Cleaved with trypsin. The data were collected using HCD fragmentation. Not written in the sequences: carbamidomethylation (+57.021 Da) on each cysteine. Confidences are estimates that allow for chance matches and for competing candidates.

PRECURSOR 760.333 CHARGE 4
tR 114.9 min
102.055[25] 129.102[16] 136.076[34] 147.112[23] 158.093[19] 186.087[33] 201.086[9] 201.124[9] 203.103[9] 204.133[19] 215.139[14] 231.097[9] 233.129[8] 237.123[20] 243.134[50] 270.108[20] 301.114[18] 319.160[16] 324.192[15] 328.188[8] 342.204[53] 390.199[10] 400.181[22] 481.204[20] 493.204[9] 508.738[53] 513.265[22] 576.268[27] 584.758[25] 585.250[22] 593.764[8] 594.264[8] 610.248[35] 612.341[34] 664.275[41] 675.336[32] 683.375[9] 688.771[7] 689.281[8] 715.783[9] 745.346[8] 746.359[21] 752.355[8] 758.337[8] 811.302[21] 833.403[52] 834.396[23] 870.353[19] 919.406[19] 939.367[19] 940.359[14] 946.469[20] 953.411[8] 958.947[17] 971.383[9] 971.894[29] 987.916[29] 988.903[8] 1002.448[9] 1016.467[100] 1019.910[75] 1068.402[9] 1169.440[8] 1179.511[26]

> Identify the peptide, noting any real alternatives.
NADVLVAESTPPGNDEPYTEQM[+15.9949]GNCGEK
Probability correct: 0.99

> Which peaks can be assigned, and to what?
102.055 [imm. E], 129.102 [y1-H2O], 136.076 [imm. Y], 147.112 [y1], 158.093 [a2], 186.087 [b2], 301.114 [b3], 328.188 [DVL internal], 400.181 [b4], 481.204 [PPGND internal], 493.204 [y4], 513.265 [b5], 610.248 [PPGNDE internal], 612.341 [b6], 664.275 [y6], 683.375 [b7], 811.302 [y7], 939.367 [y8], 971.383 [y17^2+], 987.916 [y18-CH4SO^2+], 1019.910 [y18^2+], 1068.402 [y9], 1169.440 [y10]